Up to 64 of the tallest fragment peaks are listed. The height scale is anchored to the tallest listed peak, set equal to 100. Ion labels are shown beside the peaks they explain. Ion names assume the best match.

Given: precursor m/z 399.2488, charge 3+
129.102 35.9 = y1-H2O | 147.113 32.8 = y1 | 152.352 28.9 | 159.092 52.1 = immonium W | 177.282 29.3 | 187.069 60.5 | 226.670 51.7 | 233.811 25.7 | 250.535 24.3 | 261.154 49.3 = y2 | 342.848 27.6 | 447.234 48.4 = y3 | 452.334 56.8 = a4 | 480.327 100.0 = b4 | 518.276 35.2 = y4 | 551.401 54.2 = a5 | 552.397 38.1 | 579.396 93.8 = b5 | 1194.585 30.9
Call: LRPIVVAWNK [99%]
PTMs: none
Theoretical neutral mass: 1194.7237 Da
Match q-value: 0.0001
From protein: Extra-cytoplasmic Solute Receptor protein (bug, Q1LR19)
Position in protein: 220-229
Species: Cupriavidus metallidurans
Precursor neutral mass: 1194.725 Da
Order taken from the database: L1-I4

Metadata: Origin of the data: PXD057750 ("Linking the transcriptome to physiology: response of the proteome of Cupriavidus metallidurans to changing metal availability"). The sample was taken from Cupriavidus metallidurans CH34. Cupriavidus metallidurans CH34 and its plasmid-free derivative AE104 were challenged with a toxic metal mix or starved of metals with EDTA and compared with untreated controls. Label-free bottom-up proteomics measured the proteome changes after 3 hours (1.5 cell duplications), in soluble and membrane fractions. The sample: medium: Tris-buffered mineral salt medium with sodium gluconate. Proteolysis was carried out with trypsin. For these measurements the instrument was Orbitrap Exploris 480 and fragmentation was done by HCD.